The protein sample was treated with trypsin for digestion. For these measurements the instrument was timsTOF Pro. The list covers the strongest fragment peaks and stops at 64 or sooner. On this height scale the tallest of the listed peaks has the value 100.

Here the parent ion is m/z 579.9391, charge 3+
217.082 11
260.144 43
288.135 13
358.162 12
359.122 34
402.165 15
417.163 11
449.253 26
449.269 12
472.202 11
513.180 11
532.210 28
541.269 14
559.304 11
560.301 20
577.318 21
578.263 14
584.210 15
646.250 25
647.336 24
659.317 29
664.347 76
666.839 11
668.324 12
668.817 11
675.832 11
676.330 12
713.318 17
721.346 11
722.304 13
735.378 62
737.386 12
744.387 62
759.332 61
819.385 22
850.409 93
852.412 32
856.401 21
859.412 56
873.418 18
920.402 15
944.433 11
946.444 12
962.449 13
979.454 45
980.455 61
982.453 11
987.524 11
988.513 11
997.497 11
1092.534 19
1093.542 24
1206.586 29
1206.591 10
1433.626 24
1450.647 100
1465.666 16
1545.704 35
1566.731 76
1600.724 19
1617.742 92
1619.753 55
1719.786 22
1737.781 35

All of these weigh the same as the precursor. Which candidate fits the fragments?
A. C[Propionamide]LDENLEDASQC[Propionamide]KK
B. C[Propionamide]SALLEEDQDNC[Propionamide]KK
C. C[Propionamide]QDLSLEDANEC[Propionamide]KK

Choice A (C[Propionamide]LDENLEDASQC[Propionamide]KK). For the b and y ions, the match counts are 14 for A, 1 for B and 1 for C.

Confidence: high, 99%
Identified fragments:
449.25  y3
577.32  y4
664.35  y5
735.38  y6
850.41  y7
979.45  y8
1092.53  y9
1206.59  y10
668.32  y11++
1450.65  y12
288.14  b2
532.21  b4
646.25  b5
759.33  b6
559.30  y4-H2O
659.32  y11-H2O++
1433.63  y12-NH3
1545.70  y13-H2O
260.14  a2
1737.78  p
358.16  internal-LDE
359.12  internal-DEN
402.17  internal-DASQ
472.20  internal-LDEN
1093.54  y9 13C